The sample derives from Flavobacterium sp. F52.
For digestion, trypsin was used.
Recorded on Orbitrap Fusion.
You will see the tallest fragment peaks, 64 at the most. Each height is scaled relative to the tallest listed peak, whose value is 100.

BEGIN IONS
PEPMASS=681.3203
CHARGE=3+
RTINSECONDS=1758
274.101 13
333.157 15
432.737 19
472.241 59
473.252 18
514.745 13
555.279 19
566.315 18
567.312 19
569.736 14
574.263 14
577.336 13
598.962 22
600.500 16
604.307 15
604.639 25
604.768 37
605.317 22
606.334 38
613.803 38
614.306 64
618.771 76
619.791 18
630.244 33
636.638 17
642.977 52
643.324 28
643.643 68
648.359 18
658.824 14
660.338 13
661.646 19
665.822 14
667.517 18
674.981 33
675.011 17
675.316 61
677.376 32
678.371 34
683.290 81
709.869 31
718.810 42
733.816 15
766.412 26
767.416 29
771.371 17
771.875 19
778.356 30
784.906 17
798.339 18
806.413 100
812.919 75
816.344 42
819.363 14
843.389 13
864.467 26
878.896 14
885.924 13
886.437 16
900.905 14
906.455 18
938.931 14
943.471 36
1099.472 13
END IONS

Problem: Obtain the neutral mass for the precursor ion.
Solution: 2040.939 Da, where the mass equals 3 times (m/z − 1.00728).

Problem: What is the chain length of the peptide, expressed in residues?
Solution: 17 residues long.

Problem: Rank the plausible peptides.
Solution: DRNDEVSPWHEAFVNAR
Confidence: almost certain

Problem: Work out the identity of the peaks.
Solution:
ion	m/z
y8++	472.241
y5	606.334
y10++	613.803
b10++	618.771
b5	630.244
y16+++	642.977
y6-NH3	660.338
precursor-H2O+++	675.316
y6	677.376
b11++	683.290
b12++	718.810
y13++	771.371
y13++ M+1	771.875
b7-H2O	798.339
y7	806.413
b7	816.344
y8	943.471
b9	1099.472